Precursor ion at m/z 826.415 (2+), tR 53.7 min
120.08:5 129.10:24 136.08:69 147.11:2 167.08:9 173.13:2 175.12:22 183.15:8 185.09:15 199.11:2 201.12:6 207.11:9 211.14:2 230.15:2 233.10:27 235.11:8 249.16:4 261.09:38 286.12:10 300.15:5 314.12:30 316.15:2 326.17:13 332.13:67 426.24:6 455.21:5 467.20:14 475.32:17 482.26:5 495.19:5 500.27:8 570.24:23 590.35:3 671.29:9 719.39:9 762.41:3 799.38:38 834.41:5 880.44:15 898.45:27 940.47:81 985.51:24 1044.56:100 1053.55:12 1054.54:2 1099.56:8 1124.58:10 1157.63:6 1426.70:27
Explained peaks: y(1)-H2O = 129.10, Y immonium = 136.08, y(1) = 147.11, internal IP-CO = 183.15, internal AY-CO = 207.11, internal IP = 211.14, internal TK = 230.15, a(2) = 233.10, internal AY = 235.11, b(2) = 261.09, b(3)-H2O = 314.12, internal PLD = 326.17, b(3) = 332.13, internal PLDE = 455.21, y(4) = 475.32, b(4) = 495.19, internal PLDED = 570.24, y(5) = 590.35, y(6) = 719.39, y(7) = 834.41, y(9) = 1044.56, y(10) = 1157.63
Proposed peptide: EMAYIPLDEDTKVK
ID confidence: 0.99
Mods: none
Molecular formula: C73H118N16O25S
Calculated mass: 1650.8175 Da
Matched intensity: 56%
Cleavages seen: 9 of 13
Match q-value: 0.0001
Measured neutral mass: 1650.815 Da

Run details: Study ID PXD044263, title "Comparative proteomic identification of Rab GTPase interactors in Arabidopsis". The sample material stems from Arabidopsis thaliana. Experimental condition: strain: Col-0; material: roots; treatment: naphthyl acetic acid; dose: 5 µM; time: 3 days after treatment (17 days growth); medium: 0.3x Murashige and Skoog, 1% sucrose, liquid; extract: anti-GFP co-immunoprecipitation of crosslinked microsomes. Proteolytic enzyme: trypsin. Data acquired on Q Exactive.